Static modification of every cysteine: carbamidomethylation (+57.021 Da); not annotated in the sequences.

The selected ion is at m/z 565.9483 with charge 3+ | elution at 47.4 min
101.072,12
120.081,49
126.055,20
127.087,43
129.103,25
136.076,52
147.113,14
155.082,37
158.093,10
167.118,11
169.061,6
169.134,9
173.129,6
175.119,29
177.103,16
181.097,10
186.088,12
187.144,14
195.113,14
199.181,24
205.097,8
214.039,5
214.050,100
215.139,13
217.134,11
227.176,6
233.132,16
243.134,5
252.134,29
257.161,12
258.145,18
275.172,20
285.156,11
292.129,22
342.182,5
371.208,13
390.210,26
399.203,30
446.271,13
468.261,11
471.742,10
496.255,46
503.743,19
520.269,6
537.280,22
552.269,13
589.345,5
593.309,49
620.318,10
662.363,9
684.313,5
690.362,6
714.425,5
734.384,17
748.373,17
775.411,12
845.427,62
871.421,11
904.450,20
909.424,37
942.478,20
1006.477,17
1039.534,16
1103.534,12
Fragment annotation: 120.081 = imm(F), 127.087 = a(2), 155.082 = b(2), 158.093 = y(1)-NH3, 175.119 = y(1), 252.134 = b(3), 342.182 = internal PPF, 371.208 = a(4), 390.210 = y(4), 399.203 = b(4), 468.261 = a(5), 471.742 = y(10)-CH4SO(2+), 496.255 = b(5), 503.743 = y(10)(2+), 520.269 = y(11)-CH4SO(2+), 537.280 = y(5), 552.269 = y(11)(2+), 593.309 = b(6), 620.318 = y(6)-CH4SO, 662.363 = a(7), 684.313 = y(6), 690.362 = b(7), 748.373 = y(8)-CH4SO, 845.427 = y(9)-CH4SO, 909.424 = y(9), 942.478 = y(10)-CH4SO, 1006.477 = y(10), 1039.534 = y(11)-CH4SO, 1103.534 = y(11)
Call: GPPFPPPPPGAM[+15.9949]FGASR
Conf.: 0.98
Mods: oxidation on M12
Precursor mass error: -0.5 ppm
Explained intensity: 53%
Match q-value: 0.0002
Source protein: Melanoma inhibitory activity protein 2 (MIA2, Q96PC5)
Location: 1324-1340
Species: Homo sapiens
Neutral mass: 1694.823 Da
Stretches of unproven order: G1-P2, P9-A11, G14-S16

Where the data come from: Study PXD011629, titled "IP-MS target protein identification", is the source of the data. Sample details: material: SDS-PAGE gel band of immunoprecipitate; treatment: immunoprecipitation with monoclonal antibody; extract: antibody pull-down, in-gel digest. The digesting enzyme was trypsin. The peptide ions were fragmented by HCD.